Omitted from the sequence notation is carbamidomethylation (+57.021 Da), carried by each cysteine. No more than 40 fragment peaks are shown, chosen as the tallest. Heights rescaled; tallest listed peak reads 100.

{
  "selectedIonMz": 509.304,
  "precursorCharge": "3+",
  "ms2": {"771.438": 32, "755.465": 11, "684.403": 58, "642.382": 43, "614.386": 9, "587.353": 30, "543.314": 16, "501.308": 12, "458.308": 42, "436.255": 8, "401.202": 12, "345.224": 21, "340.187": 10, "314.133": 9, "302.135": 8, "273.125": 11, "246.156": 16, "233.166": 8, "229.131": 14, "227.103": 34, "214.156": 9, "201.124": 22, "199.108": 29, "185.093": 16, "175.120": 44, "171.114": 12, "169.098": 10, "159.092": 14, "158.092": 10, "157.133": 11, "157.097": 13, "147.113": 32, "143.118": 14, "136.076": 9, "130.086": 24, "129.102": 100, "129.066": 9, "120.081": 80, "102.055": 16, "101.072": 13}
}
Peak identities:
102.055  imm(E)
158.092  y1-NH3
175.120  y1
229.131  y2-NH3
246.156  y2
302.135  int. TEA
314.133  int. SPE
340.187  int. PEI
345.224  y3
401.202  int. TEAV
458.308  y4
543.314  b5
587.353  y5
614.386  a6
642.382  b6
684.403  y6
755.465  b7
771.438  y7
Top hit: KLTEAVISPEIVAR
How sure: 99%
Chemical formula: C68H120N18O21 | Calculated mass: 1524.8875 Da | Share of listed intensity explained: 45% | Backbone bonds with an ion: 9 of 13 | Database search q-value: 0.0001 | Protein match: Energy transducer TonB (H16_A2532, Q0K8Q2) | Residues: 31-44 | Stretches of unproven order: K1-A5

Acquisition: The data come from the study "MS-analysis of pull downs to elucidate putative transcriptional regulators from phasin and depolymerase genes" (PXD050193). Sample from Cupriavidus necator H16. The proteins were cleaved with trypsin. Mass spectrometer used: Q Exactive HF. The peak lists were processed by MaxQuant, which moves fragments of known charge to their 1+ m/z.